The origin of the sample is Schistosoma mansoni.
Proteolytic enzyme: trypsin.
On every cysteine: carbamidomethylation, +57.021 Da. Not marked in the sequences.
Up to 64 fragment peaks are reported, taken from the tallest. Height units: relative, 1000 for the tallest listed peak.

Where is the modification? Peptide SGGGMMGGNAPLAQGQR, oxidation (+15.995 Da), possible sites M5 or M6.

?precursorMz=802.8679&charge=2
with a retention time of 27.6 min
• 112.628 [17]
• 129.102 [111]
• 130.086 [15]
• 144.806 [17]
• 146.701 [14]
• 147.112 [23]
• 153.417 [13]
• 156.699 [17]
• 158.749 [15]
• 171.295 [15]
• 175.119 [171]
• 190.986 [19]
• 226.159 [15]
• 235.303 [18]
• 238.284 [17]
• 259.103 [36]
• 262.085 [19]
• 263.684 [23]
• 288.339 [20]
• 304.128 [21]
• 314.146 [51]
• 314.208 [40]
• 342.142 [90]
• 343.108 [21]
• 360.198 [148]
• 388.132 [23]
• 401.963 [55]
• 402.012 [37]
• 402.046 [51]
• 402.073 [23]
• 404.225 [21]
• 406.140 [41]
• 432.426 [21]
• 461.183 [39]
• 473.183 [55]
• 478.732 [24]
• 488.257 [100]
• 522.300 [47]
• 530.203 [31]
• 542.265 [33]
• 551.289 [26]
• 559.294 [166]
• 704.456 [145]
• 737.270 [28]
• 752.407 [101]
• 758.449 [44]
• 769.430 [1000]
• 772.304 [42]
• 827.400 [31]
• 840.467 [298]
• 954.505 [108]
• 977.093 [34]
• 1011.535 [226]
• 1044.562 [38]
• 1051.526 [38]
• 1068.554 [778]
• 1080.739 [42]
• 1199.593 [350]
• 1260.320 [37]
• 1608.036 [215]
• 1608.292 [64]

The modification is assigned to M5: SGGGM[Oxidation]MGGNAPLAQGQR. Evidence: b5+ at 406.140 and y12+ at 1199.593. Fits M5. Does not fit M6.

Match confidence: 99%
Fragment matches:
m/z 769.43: y7+
m/z 1068.55: y11+
m/z 1199.59: y12+
m/z 840.47: y8+
m/z 1011.54: y10+
m/z 175.12: y1+
m/z 559.29: y5+
m/z 360.20: y3+
m/z 954.51: y9+
m/z 752.41: y7-NH3+
m/z 488.26: y4+
m/z 342.14: b5-CH4SO+
m/z 473.18: b6-CH4SO+
m/z 314.15: QGQ internal
m/z 772.30: b10-CH4SO+
m/z 406.14: b5+
m/z 1051.53: y11-NH3+
m/z 259.10: b4+
m/z 542.27: y5-NH3+
m/z 530.20: b7-CH4SO+
m/z 388.13: b5-H2O+
m/z 262.09: GGM[Oxidation] internal